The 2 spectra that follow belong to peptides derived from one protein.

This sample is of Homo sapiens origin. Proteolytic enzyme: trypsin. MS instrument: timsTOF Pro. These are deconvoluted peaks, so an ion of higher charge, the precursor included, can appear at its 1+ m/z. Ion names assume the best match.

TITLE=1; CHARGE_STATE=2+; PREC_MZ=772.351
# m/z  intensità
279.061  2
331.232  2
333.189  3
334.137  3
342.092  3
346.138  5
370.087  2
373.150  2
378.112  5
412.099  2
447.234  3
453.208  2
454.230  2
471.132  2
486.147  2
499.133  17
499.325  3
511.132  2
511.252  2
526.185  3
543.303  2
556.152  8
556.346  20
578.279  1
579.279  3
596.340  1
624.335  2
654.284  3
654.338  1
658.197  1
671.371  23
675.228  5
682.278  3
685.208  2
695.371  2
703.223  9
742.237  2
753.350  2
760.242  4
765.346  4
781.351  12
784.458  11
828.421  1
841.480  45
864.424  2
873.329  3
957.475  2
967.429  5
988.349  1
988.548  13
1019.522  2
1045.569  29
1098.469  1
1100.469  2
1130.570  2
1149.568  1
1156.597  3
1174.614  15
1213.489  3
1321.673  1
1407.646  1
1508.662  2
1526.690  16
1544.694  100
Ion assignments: 331.232 [y3]; 342.092 [a2]; 370.087 [b2]; 471.132 [a3]; 499.133 [b3]; 499.325 [y5]; 556.152 [b4]; 556.346 [y6]; 671.371 [y7]; 675.228 [a5]; 685.208 [b5-18]; 703.223 [b5]; 742.237 [b6-18]; 760.242 [b6]; 784.458 [y8]; 841.480 [y9]; 873.329 [b7]; 988.349 [b8]; 988.548 [y10]; 1045.569 [y11]; 1156.597 [y12-18]; 1174.614 [y12]; 1321.673 [y13]
First choice: C(cys)FEGFGIDGPAIAK
Confidence: 90%

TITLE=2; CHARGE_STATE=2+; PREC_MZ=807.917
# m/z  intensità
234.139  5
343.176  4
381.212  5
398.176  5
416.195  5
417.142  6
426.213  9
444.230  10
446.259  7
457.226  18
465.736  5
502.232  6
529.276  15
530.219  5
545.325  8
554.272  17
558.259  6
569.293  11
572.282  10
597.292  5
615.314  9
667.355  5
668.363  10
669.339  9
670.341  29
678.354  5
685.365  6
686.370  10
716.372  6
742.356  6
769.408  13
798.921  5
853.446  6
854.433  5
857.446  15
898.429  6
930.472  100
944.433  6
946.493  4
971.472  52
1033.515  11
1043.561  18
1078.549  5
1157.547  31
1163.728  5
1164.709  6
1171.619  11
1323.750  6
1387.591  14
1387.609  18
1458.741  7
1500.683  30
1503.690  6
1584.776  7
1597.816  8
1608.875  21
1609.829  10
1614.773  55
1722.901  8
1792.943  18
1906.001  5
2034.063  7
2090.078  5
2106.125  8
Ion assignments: 343.176 [b3]; 416.195 [int(WTQ)]; 426.213 [b4-18]; 444.230 [b4]; 446.259 [y4]; 457.226 [y8-17(2+)]; 465.736 [y8(2+)]; 529.276 [int(WTQL)]; 545.325 [y5]; 554.272 [b5-18]; 572.282 [b5]; 667.355 [b6-18]; 669.339 [int(PQC(cam)VAI)]; 685.365 [b6]; 798.921 [p-18(2+)]; 930.472 [y8]; 1043.561 [y9]; 1171.619 [y10]; 1458.741 [y12]
First choice: GVWTQLPQC(cam)VAIDK
Confidence: 99%

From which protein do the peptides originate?
Complement factor H (CFH, P08603).

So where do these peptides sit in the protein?
GVWTQLPQCVAIDK (736-749), CFEGFGIDGPAIAK (959-972).

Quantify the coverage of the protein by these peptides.
Sequence coverage: 28/1231 residues, 2%.